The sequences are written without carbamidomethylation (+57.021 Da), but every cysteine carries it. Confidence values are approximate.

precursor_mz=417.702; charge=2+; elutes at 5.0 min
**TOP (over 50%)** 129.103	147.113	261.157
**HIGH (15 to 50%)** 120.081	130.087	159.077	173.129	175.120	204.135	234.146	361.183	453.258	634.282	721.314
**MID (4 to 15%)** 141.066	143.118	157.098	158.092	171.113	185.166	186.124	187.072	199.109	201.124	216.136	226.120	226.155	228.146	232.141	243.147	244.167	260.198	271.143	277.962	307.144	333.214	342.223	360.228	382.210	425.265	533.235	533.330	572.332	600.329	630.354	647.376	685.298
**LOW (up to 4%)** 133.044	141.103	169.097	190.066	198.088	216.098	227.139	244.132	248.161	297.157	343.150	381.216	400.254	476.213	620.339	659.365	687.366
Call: ISTGDEGR (confidence 99%)
Molecular formula: C32H55N11O15; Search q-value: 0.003; Order taken from the database: none
Fragment annotation:
158.092,y1-NH3
173.129,a2
175.120,y1
201.124,b2
232.141,y2
361.183,y3
476.213,y4
533.235,y5
634.282,y6
721.314,y7

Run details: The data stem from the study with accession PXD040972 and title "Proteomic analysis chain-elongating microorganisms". Conditions of this sample: organism: Clostridium kluyveri-dominated enrichment culture; material: cell pellet; medium: mineral medium. Peptides were produced with trypsin as the protease. Recorded with HCD fragmentation (instrument: Q Exactive).